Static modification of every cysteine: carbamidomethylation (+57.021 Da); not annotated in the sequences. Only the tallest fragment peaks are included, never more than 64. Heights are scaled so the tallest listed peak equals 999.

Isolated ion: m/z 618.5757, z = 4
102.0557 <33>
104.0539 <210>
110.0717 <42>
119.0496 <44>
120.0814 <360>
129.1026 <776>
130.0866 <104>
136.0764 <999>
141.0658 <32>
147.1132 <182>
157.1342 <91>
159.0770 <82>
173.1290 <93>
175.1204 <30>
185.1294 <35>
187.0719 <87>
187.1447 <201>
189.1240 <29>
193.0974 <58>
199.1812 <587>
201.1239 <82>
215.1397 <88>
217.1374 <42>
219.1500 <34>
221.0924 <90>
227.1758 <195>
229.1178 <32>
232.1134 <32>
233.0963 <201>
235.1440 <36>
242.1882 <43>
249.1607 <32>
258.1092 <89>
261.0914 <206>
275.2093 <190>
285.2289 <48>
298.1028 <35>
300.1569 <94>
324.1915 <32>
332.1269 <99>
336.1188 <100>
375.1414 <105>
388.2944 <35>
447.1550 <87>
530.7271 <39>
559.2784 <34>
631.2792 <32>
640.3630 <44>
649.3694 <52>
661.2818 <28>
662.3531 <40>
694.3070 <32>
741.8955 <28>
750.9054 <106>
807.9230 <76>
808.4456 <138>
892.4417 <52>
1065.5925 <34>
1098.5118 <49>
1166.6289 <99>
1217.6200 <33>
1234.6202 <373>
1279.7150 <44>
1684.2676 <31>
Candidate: LIMEADALDGYLTEKDAAYLKK
Posterior probability: 90%
Mods: none
Formula: C111H179N25O36S
Theoretical neutral mass: 2470.2665 Da
Bond coverage: 10 of 21
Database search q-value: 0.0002
From protein: Uracil phosphoribosyltransferase (upp, A0A0B7GS01)
Position in protein: 8-29
Observed mass: 2470.274 Da
Stretches of unproven order: M3-E4, A5-L8, D9-Y11, E14-K15, D16-Y19
Explained peaks:
102.0557	imm. E
104.0539	imm. M
129.1026	y(1)-H2O
130.0866	y(1)-NH3
136.0764	imm. Y
147.1132	y(1)
157.1342	int. AL-CO
159.0770	int. AD-CO
185.1294	int. AL
187.0719	int. AD
187.1447	int. LT-CO
193.0974	int. GY-CO
199.1812	a(2)
201.1239	int. LD-CO
215.1397	int. LT
221.0924	int. GY
227.1758	b(2)
229.1178	int. LD
233.0963	int. ME-CO
242.1882	int. LK
258.1092	int. ADA
261.0914	int. ME
275.2093	y(2)
300.1569	int. DAL
332.1269	int. MEA
336.1188	int. DGY
388.2944	y(3)
447.1550	int. MEAD
640.3630	y(11) 2+
662.3531	y(18) 3+
741.8955	y(13)-NH3 2+
807.9230	y(14) 2+
808.4456	y(7)
1065.5925	y(9)
1166.6289	y(10)
1279.7150	y(11)

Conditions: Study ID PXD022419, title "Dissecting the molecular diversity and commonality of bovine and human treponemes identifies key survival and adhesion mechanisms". Recorded for this sample: material: cell pellet. Enzyme: trypsin. Source instrument: Q Exactive.